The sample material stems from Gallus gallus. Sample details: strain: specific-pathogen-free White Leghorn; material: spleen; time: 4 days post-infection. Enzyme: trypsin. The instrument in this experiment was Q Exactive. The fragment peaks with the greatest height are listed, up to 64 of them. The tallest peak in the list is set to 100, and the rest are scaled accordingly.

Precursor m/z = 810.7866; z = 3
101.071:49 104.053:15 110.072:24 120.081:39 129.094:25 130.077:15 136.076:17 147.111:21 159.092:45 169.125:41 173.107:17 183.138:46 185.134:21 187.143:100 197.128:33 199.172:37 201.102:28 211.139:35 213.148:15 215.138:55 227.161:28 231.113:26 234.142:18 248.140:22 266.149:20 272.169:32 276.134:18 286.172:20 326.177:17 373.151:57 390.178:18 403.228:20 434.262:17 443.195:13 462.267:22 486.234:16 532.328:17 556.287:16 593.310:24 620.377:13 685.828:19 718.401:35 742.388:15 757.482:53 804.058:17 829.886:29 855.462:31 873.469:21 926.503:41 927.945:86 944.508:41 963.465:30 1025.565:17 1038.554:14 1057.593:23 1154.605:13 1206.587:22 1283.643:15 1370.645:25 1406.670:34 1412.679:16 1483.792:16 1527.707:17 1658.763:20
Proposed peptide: LLQPPAPVMPLDTNWPLLTVSK
Confidence in the match: highly likely
Close rivals: none in contention
Mods: none; Chemical formula: C114H184N26O30S; Calculated monoisotopic mass: 2429.3392 Da; Error: -0.5 ppm; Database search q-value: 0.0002; Measured neutral mass: 2429.338 Da; Order taken from the database: L1-Q3, P4-A6, P7-M9, P10-T13, N14-W15, P16-L18, T19-V20
Explained peaks:
  101.071 imm Q
  104.053 imm M
  147.111 y1
  159.092 imm W
  234.142 y2
  434.262 y4
  620.377 b6
  757.482 y7
  1038.554 y19(2+)
  1057.593 y9
  1483.792 y13